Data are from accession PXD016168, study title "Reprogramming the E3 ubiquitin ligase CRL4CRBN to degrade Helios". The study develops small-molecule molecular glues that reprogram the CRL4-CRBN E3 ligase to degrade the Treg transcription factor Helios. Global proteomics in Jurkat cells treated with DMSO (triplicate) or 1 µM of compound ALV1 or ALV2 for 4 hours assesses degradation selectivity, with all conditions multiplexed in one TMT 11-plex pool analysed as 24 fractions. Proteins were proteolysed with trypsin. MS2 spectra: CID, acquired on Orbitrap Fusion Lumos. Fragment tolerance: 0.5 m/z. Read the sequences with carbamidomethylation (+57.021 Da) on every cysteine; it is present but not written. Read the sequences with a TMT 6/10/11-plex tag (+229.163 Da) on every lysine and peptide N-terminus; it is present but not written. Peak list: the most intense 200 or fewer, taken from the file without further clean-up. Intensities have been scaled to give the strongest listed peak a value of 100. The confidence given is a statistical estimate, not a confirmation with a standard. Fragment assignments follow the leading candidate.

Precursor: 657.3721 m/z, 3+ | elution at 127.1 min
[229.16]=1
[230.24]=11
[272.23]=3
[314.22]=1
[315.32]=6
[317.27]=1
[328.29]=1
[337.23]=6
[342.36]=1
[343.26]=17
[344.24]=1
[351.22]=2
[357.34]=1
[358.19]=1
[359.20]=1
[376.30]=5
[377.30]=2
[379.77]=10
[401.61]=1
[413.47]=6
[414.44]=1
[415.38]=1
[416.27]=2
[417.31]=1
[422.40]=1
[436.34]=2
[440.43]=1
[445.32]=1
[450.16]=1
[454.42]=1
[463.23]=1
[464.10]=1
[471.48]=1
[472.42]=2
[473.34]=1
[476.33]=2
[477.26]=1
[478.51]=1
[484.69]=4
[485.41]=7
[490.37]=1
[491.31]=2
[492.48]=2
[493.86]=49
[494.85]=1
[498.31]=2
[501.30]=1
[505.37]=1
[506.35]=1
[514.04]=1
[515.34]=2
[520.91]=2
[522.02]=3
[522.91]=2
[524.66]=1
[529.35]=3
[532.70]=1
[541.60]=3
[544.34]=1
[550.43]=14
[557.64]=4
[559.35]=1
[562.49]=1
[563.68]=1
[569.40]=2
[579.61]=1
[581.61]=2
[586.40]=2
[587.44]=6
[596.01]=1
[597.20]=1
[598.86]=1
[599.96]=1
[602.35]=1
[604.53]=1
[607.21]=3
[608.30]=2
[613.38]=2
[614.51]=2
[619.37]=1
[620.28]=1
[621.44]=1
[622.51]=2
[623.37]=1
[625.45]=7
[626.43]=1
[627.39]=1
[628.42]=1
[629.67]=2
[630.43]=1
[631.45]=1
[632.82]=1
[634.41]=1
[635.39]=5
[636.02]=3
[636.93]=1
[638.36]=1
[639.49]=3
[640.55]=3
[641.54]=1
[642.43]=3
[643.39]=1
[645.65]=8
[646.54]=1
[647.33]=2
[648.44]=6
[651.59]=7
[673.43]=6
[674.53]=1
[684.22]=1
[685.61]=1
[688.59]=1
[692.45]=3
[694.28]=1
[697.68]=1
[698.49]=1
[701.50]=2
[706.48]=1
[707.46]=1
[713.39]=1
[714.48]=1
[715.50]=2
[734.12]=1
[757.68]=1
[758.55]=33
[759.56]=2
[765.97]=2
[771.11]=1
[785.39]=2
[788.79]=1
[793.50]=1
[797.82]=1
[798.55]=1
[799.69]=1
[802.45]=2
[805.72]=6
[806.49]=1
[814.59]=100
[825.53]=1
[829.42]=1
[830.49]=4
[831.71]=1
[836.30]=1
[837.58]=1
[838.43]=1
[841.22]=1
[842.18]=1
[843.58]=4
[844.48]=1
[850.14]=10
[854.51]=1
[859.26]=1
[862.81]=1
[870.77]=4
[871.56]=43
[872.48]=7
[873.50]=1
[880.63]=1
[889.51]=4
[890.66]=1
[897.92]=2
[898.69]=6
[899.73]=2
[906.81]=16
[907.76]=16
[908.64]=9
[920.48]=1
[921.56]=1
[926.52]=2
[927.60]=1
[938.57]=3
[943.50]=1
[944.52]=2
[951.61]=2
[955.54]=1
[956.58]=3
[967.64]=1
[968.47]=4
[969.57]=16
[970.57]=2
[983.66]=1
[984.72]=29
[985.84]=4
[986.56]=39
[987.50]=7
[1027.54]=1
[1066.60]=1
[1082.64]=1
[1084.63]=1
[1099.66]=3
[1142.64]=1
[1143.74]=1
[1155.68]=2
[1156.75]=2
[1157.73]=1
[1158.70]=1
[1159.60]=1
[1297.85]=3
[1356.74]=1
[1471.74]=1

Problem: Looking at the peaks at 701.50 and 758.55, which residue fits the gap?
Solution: The difference is 57.05, which corresponds to glycine (G), residue mass 57.02.

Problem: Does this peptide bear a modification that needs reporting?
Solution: No, there is none to report.

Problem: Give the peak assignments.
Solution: 272.23: y2, 515.34: y4, 586.40: y5, 673.43: y6, 337.23: y6²⁺, 802.45: y7, 889.51: y8, 986.56: y9, 493.86: y9²⁺, 1099.66: y10, 550.43: y10²⁺, 635.39: y12²⁺, 692.45: y13²⁺, 814.59: y15²⁺, 343.26: b1, 587.44: b3, 701.50: b4, 758.55: b5, 379.77: b5²⁺, 871.56: b6, 984.72: b7, 1297.85: b10, 850.14: b14²⁺, 898.69: b15²⁺, 785.39: y7-NH3, 969.57: y9-NH3, 315.32: a1, 843.58: a6, 674.53: y6+i, 759.56: b5+i, 890.66: y8+i, 970.57: y9-NH3+i, 985.84: b7+i, 987.50: y9+i

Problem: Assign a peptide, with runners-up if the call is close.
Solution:
#1 LPFNGIIPSESASRPR - very high, 99%

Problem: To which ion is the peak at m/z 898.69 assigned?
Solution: That's b15²⁺ at m/z 898.69, in other words the first 15 residues (LPFNGIIPSESASRP), charge 2+.

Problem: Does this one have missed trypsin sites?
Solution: No missed sites.